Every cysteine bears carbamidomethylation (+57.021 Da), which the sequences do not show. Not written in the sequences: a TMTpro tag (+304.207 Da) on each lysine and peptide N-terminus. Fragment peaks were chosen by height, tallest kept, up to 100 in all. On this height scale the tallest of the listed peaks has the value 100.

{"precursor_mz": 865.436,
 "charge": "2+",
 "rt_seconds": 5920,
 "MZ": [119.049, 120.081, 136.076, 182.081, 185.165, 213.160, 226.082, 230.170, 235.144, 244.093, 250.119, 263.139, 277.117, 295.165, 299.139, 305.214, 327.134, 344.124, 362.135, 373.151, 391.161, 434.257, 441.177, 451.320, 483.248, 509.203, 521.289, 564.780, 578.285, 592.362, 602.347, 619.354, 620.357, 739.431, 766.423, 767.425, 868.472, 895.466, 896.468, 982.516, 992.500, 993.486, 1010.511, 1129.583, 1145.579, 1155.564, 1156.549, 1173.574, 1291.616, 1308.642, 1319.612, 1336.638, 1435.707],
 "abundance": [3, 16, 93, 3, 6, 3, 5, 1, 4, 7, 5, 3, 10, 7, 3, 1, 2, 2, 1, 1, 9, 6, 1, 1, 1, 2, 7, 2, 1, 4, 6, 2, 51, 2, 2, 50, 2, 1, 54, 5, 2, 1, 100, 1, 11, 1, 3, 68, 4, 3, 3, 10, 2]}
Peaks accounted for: 182.08 is y1, 295.17 is y2, 434.26 is b1, 521.29 is b2, 620.36 is b3, 767.43 is b4, 896.47 is b5, 1010.51 is b6, 1173.57 is b7, 1336.64 is b8, 1435.71 is b9, 602.35 is b3-H2O, 992.50 is b6-H2O, 993.49 is b6-NH3, 1155.56 is b7-H2O, 1156.55 is b7-NH3, 1319.61 is b8-NH3, 592.36 is a3, 739.43 is a4, 868.47 is a5, 982.52 is a6, 1145.58 is a7, 1308.64 is a8, 185.17 is internal VI-CO, 213.16 is internal VI, 226.08 is internal EN-H2O, 235.14 is internal YV-CO, 244.09 is internal EN, 263.14 is internal YV, 277.12 is internal FE, 299.14 is internal YY-CO, 327.13 is internal YY, 373.15 is internal FEN-H2O, 391.16 is internal FEN, 441.18 is internal NYY, 120.08 is imm(F), 136.08 is imm(Y), 305.21 is whole tag
Best match: ESVFENYYVIY, probability 99%
PTMs: only the fixed ones | Theoretical neutral mass: 1728.8571 Da | Explained intensity: 95% | Cleavages seen: 10 of 10 | Measured neutral mass: 1728.857 Da | Stretches of unproven order: none

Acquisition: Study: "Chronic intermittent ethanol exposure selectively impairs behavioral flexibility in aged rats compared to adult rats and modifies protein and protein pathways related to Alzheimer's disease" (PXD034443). Species of origin: Rattus norvegicus. Sample conditions: material: hippocampus; time: aged (70 weeks old at start); tmt mix: ethanol gavage and water gavage rats; fraction: 22. Protein digestion was performed with trypsin. MS instrument: Q Exactive HF.